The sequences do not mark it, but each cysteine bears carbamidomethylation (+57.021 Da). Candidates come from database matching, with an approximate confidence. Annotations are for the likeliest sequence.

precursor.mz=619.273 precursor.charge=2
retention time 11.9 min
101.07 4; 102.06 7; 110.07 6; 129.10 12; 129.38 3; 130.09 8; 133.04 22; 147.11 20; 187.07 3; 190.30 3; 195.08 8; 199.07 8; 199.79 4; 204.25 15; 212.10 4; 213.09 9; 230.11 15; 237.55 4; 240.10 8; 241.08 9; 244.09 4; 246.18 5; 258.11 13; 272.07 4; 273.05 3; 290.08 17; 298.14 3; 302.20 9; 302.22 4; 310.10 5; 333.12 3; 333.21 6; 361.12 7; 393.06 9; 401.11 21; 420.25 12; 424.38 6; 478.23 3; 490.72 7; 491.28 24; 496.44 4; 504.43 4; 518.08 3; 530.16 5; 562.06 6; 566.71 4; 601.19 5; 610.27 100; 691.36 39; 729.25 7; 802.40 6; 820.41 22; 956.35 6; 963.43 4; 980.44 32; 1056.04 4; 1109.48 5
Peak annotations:
147.11,y1
246.18,y2
333.21,y3
420.25,y4
491.28,y5
691.36,y7
820.41,y8
980.44,y9
490.72,y9²⁺
1109.48,y10
258.11,b2
129.10,y1-H2O
130.09,y1-NH3
802.40,y8-H2O
240.10,b2-H2O
241.08,b2-NH3
401.11,b3-NH3
530.16,b4-NH3
601.19,b5-NH3
729.25,b6-H2O
101.07,a1
230.11,a2
610.27,parent-H2O²⁺
272.07,internal-EC-H2O
290.08,internal-EC
361.12,internal-CEA
102.06,immonium E
133.04,immonium C(cam)
Top hit: QECEAEASSVK 0.99
Modified residues: only the fixed ones
Molecular formula: C48H80N14O22S
Monoisotopic mass: 1236.5292 Da
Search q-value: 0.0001
Protein match: Chromodomain-helicase-DNA-binding protein 7 (CHD7, Q9P2D1)
Location: 2205-2215
Organism: Homo sapiens
Order not fixed by the main ion series: A5-E6

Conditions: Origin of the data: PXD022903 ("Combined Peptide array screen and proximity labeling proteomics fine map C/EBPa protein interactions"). Sample origin: Homo sapiens. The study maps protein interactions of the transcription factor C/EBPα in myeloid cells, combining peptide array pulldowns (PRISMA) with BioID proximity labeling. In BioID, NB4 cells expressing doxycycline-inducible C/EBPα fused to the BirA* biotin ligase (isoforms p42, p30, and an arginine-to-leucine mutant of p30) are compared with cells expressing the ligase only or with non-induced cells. Sample details: strain: NB4; material: cells; extract: neutravidin pulldown of biotinylated proteins; method: BioID, label-free DDA, Q Exactive HF-X. For digestion, trypsin was used. Fragmentation type: HCD.